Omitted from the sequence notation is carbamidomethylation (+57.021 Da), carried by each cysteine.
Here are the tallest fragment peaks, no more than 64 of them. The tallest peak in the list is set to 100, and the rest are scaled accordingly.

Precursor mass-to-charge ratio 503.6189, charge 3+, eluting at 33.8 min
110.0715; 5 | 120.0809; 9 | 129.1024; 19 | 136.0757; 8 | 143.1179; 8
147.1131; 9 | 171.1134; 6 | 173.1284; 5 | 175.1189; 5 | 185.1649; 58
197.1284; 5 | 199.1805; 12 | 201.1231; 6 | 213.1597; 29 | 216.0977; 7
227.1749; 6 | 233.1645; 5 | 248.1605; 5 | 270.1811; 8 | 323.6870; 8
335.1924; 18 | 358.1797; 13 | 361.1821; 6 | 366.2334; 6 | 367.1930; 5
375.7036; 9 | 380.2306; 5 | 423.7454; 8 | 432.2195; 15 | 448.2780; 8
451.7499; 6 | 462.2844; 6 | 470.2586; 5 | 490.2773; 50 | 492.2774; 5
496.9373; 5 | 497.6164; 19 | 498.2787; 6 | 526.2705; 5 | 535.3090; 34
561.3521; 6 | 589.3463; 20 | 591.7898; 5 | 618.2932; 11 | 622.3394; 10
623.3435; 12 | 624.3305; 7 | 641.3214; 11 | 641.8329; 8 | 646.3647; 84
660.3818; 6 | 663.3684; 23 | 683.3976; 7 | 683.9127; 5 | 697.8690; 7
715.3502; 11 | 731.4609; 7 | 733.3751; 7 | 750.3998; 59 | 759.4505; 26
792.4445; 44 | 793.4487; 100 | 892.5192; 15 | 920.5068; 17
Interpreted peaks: {"y1 +K": 147.1131, "y2 +T": 248.1605, "y3 +S": 335.1924, "y4 +I": 448.2780, "y5 +S": 535.3090, "y6 +Q": 663.3684, "y7 +S": 750.3998, "y7^2": 375.7036, "y9 +GL": 920.5068, "b4": 490.2773, "b5 +V": 589.3463, "b6 +G": 646.3647, "b6^2": 323.6870, "b7 +L": 759.4505, "b7^2": 380.2306, "b8^2 +S": 423.7454, "y1-H2O": 129.1024, "y7-NH3": 733.3751, "y7-NH3^2": 367.1930, "y9-H2O^2": 451.7499, "b12-H2O^2": 622.3394, "a4": 462.2844, "a5": 561.3521, "a7": 731.4609, "p-H2O^3": 497.6164, "internal GI-CO": 143.1179, "internal GI": 171.1134, "internal LS-CO": 173.1284, "internal IV-CO": 185.1649, "internal LS": 201.1231, "internal IV": 213.1597, "internal SQ": 216.0977, "internal GIV": 270.1811, "Y immonium": 136.0757}
Interpretation: RYGIVGLSQSISTK
Confidence in the match: 99%
Also possible: none close
PTMs: none
Chemical formula: C66H113N19O21
Cleavages seen: 10 of 13

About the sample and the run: Sample details: run type: standard. Fragment ions were generated by HCD. Material: synthetic peptides.